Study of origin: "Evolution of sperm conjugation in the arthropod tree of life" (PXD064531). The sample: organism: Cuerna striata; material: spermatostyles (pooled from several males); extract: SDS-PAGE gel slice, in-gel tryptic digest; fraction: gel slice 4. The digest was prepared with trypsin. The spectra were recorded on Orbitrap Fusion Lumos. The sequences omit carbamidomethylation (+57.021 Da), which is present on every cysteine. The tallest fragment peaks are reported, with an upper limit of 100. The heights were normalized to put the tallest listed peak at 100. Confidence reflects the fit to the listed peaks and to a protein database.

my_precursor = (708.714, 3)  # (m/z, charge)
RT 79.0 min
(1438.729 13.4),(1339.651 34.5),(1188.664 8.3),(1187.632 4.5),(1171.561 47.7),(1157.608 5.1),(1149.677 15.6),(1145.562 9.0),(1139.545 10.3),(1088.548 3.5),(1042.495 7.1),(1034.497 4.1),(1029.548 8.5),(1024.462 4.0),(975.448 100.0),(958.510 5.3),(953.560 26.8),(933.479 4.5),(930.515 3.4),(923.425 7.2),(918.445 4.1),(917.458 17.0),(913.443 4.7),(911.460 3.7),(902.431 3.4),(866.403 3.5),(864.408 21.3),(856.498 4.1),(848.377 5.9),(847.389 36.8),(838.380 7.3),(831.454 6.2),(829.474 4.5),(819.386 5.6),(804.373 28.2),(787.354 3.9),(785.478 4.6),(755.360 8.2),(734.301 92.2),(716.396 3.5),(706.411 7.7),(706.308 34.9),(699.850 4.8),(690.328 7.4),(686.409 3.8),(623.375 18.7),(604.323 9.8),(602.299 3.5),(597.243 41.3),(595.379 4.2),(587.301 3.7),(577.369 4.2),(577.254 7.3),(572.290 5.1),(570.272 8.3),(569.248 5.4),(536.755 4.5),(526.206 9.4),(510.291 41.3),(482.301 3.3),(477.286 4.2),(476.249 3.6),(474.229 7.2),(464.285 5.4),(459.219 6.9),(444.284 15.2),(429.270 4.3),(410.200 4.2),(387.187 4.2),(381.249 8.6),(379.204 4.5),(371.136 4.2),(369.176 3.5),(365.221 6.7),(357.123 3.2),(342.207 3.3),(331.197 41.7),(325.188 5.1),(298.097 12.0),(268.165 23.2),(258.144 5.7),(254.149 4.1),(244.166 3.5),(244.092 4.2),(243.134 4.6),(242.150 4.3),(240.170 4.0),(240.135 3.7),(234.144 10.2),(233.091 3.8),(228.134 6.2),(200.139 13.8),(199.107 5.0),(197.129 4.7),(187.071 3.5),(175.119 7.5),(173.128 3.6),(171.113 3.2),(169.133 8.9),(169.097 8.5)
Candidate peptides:
1. HCIDAHLQPVPAVLEIPSK (prob. 0.99)
PTMs: only the fixed ones
Calculated monoisotopic mass: 2123.1197 Da
Bond coverage: 14 of 18
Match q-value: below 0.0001
Source protein: V-type proton ATPase subunit F (g.17760, A0A1B6F8V0)
Observed mass: 2123.120 Da
Order taken from the database: H1-C2, I3-D4, L14-E15, S18-K19
Explained peaks: 169.097 PA internal, 169.133 PV-CO internal, 171.113 AV internal, 187.071 DA internal, 197.129 PV internal, 234.144 y2, 242.150 LQ internal, 243.134 LE internal, 268.165 VPA internal, 298.097 b2, 325.188 QPV internal, 331.197 y3, 381.249 PAVL internal, 444.284 y4, 464.285 PVPAV internal, 477.286 y9²⁺, 510.291 PAVLE internal, 526.206 b4, 536.755 b9²⁺, 569.248 a5, 577.369 PVPAVL internal, 597.243 b5, 623.375 PAVLEI internal, 686.409 y6, 706.308 a6, 734.301 b6, 785.478 y7, 819.386 a7, 847.389 b7, 856.498 y8, 953.560 y9, 975.448 b8, 1149.677 y11, 1171.561 b10, 1339.651 b12, 1438.729 b13